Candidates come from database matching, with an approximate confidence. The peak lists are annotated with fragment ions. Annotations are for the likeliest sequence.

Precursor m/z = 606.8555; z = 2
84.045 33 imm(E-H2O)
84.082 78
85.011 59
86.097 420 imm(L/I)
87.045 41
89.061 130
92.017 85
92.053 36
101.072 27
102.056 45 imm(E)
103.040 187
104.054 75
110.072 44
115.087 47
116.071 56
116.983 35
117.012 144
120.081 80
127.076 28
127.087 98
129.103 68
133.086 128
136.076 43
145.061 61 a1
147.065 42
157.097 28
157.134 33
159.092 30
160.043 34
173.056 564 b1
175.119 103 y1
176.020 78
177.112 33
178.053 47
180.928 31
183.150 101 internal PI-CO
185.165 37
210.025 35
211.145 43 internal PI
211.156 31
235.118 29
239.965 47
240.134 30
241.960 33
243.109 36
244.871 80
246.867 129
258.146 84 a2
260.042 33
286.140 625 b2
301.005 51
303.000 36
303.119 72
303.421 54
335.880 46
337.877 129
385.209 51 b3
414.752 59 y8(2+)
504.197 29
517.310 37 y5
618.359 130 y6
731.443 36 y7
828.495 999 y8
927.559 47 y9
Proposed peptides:
#1 (+43.01)-ELVPITTLAGR (prob. 90%)
PTMs: carbamylation on the N-terminus
Monoisotopic mass: 1211.6874 Da
Mass error: +7.5 ppm
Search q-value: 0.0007
From protein: CHAT domain-containing protein (NITINOP_0595, A0A0S4KVA3)
Order not shown by the fragments: T7-G10

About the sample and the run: This one is from Candidatus Nitrospira inopinata. Cells lysed in urea/thiourea, reduced with DTT, alkylated with iodoacetamide, trypsin digested, desalted on C18 ZipTips; nanoLC-MS on Q Exactive HF, Orbitrap MS 350-1550 m/z at 120,000 resolution. Digested with trypsin. Acquired on Q Exactive HF with HCD.